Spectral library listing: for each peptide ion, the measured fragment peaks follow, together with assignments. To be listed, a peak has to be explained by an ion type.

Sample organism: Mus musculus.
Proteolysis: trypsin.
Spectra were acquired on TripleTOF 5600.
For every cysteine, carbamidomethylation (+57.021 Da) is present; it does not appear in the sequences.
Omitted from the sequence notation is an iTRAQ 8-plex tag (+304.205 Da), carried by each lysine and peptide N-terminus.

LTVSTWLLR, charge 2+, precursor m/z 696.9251
158.095 = 0.05 "y1-NH3", 159.094 = 0.16 "imm. W", 175.117 = 0.16 "y1", 390.293 = 0.08 "a1", 418.290 = 0.35 "b1"
501.333 = 0.05 "b2-H2O", 519.337 = 0.07 "b2", 587.362 = 0.04 "y4", 687.926 = 0.05 "parent-H2O^2", 688.414 = 0.09 "y5"
705.436 = 0.05 "b4", 775.447 = 0.16 "y6", 806.485 = 0.06 "b5", 874.521 = 0.11 "y7", 975.562 = 0.29 "y8"
992.559 = 0.05 "b6", 1087.652 = 0.04 "b7-H2O", 1392.841 = 1.00 "parent"
Confidence: almost certain, 99%

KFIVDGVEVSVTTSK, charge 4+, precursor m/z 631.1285
102.055 = 0.06 "imm. E", 272.122 = 0.11 "int. VDG", 305.210 = 0.26 "whole tag", 433.302 = 0.06 "y1-H2O", 451.314 = 0.71 "y1"
538.346 = 0.60 "y2", 639.396 = 0.39 "y3", 737.513 = 0.13 "b1", 740.445 = 0.58 "y4", 798.491 = 0.07 "b9^2"
839.508 = 0.06 "y5", 856.578 = 0.08 "a2", 884.577 = 0.51 "b2", 926.524 = 0.09 "y6", 969.655 = 0.16 "a3"
997.654 = 0.42 "b3", 1096.731 = 0.30 "b4", 1211.751 = 0.07 "b5", 1268.768 = 1.00 "b6", 1339.854 = 0.21 "a7"
1367.843 = 0.60 "b7", 1496.887 = 0.86 "b8", 1595.928 = 0.10 "b9", 1664.989 = 0.25 "b10-H2O", 1682.979 = 0.11 "b10"
Confidence: almost certain, 99%